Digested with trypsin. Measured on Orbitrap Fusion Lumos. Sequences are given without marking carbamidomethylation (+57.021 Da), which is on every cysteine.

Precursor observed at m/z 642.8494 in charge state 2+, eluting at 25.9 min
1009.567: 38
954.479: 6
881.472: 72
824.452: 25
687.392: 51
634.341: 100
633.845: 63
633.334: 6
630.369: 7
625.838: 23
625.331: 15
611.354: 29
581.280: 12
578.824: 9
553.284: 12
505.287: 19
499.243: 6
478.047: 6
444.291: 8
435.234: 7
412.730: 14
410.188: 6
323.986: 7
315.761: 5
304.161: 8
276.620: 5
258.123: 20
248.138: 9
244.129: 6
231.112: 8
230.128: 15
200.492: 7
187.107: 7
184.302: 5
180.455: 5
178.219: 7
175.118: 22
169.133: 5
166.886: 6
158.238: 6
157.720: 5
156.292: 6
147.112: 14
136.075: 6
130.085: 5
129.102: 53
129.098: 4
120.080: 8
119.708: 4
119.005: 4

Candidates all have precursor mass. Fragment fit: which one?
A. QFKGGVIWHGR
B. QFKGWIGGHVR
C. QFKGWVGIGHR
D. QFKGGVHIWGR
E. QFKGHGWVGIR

Candidate E.

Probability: 99%
Fragment ions:
634.341 → p-NH3++
881.472 → y8
633.845 → p-H2O++
687.392 → y6
1009.567 → y9
824.452 → y7
175.118 → y1
258.123 → b2-H2O
505.287 → y9++
412.730 → y7++
581.280 → b5-NH3
248.138 → a2
578.824 → y10++
444.291 → y4
120.080 → Imm-F
630.369 → y5